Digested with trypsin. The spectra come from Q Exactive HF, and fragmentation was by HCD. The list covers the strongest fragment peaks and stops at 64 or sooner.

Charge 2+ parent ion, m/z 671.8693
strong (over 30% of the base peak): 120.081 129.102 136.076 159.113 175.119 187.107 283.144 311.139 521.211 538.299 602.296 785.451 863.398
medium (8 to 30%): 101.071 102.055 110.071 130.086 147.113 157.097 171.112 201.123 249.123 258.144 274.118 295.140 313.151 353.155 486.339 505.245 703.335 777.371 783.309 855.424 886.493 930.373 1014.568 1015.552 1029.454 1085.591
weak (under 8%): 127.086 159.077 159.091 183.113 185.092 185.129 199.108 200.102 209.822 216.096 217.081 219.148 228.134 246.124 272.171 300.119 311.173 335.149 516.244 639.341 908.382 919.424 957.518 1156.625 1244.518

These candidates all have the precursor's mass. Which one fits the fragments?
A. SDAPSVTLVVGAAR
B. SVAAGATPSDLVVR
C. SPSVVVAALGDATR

B, SVAAGATPSDLVVR. The b and y ions that match come to 1 for A, 10 for B and 2 for C.

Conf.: 99%
Ions assigned: 159.113 a2 | 175.119 y1 | 187.107 b2 | 200.102 AAG internal | 258.144 b3 | 300.119 PSD internal | 311.173 b4-H2O | 486.339 y4 | 785.451 y7 | 886.493 y8 | 957.518 y9 | 1014.568 y10 | 1085.591 y11 | 1156.625 y12